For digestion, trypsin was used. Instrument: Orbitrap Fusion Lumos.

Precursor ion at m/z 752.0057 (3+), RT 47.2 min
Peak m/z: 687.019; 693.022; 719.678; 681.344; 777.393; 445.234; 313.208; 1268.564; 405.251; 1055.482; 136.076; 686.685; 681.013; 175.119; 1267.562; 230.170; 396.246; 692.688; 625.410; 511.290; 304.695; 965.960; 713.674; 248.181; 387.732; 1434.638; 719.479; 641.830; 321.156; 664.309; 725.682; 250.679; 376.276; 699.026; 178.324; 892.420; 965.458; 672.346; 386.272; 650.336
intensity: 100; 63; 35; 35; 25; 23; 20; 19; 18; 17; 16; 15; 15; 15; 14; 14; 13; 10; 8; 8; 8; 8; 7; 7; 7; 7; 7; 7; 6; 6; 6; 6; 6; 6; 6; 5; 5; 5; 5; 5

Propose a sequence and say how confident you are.
[TMT6plex]-RRT[Phospho]PS[Phospho]PDYDLYYYR - 0.99

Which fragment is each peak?
y1 at 175.119, y4 at 664.309, y5 at 777.393, y6 at 892.420, y7 at 1055.482, y9 at 1267.562, b1 at 386.272, y2-NH3 at 321.156, b3-H3PO4 at 625.410, b3-H3PO4++ at 313.208, b5-H3PO4++ at 445.234, Y immonium at 136.076, cleaved tag at 230.170, y9 iso1 at 1268.564